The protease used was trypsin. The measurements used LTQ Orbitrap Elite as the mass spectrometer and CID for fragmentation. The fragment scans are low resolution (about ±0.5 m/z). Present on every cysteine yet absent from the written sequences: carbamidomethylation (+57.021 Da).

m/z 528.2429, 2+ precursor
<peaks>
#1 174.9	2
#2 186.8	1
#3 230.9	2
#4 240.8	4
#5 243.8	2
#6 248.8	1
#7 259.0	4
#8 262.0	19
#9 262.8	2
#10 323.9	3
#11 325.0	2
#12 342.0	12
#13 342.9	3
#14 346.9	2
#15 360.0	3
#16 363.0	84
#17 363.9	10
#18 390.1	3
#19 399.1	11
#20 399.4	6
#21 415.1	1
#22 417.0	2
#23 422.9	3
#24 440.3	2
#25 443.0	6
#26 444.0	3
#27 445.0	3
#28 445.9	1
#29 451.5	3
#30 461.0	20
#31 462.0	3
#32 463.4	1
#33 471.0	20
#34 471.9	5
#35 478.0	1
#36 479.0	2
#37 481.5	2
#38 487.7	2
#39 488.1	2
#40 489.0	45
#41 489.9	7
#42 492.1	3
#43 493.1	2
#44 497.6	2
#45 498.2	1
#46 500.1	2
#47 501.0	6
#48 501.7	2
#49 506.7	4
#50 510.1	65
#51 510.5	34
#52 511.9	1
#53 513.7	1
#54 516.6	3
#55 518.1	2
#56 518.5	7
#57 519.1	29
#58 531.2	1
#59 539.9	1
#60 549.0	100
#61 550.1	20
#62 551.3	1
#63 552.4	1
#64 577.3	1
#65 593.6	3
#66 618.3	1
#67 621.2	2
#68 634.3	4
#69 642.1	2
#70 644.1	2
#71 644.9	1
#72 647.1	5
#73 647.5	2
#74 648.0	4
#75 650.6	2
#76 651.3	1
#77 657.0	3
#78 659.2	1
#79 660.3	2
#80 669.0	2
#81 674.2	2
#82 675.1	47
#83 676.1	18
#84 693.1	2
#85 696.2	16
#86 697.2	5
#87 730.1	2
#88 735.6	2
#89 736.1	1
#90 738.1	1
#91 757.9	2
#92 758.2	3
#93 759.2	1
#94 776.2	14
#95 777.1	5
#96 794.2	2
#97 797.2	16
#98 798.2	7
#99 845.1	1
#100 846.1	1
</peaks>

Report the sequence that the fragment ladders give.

The precursor appears at m/z 528.2429 with charge 2+; its neutral mass is 1054.471 Da.

y ions in order from the C-terminus, measured from water plus a proton (19.018):
y1 174.9: +155.9 = R
y2 262.0: +87.1 = S
y3 363.0: +101.0 = T
y4 549.0: +186.0 = W
y5 696.2: +147.2 = F
y6 797.2: +101.0 = T
Remaining mass between the last y ion and MH+: 258.3 = a mass that would fit E + E

b series, read from the N-terminus, starting from a proton (1.007):
b2 259.0: +258.0 = a mass that would fit E + E
b3 360.0: +101.0 = T
b 794.2: +434.2 = a gap (residues unknown)
Between the last b ion and the whole peptide (MH+ - H2O): 243.3 = a gap consistent with D + K/Q, or E + N, or G + W, or R + S

Putting the steps together: {258.0}TFWTSR. This is not a full sequence.

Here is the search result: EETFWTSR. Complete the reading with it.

EE weighs 258.085, for the gap of 258.0.
Peptide mass: 1054.472 Da (calculated).

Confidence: 99%
Peaks accounted for:
  174.9 y1
  230.9 a2
  240.8 b2-H2O
  259.0 b2
  262.0 y2
  342.0 b3-H2O
  360.0 b3
  363.0 y3
  363.9 y3 13C
  399.1 y6²⁺
  479.0 a4
  489.0 b4-H2O
  489.9 b4-H2O 13C
  519.1 prec-H2O²⁺
  549.0 y4
  550.1 y4 13C
  675.1 b5-H2O
  676.1 b5-H2O 13C
  696.2 y5
  697.2 y5 13C
  776.2 b6-H2O
  777.1 b6-H2O 13C
  794.2 b6
  797.2 y6
  798.2 y6 13C